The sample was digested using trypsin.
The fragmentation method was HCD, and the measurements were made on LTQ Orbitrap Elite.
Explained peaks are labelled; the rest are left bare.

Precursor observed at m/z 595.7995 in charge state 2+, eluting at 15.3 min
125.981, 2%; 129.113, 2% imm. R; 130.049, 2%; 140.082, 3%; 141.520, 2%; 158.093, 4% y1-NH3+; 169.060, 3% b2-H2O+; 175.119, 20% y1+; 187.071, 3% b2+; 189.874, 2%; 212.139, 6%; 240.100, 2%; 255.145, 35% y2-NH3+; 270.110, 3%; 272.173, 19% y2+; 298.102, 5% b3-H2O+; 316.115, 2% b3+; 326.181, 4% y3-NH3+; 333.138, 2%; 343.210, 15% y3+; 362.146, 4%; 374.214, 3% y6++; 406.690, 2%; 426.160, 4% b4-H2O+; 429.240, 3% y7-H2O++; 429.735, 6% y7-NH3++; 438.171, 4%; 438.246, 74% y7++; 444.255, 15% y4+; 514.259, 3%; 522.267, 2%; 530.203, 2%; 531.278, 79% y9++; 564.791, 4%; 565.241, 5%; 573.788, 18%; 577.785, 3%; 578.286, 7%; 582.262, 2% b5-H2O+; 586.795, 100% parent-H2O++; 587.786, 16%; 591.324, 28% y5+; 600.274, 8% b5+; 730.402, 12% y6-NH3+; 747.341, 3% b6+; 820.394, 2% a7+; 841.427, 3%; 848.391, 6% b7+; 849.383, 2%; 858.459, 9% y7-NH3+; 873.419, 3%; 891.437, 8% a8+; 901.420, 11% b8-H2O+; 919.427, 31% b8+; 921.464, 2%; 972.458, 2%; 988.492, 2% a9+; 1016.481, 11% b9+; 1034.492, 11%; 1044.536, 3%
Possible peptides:
* EGEQRFTAPR, 0.99
Formula: C50H79N17O17
Calculated mass: 1189.5840 Da
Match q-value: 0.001
Neutral mass: 1189.584 Da
Cleavage: one end was not made by the enzyme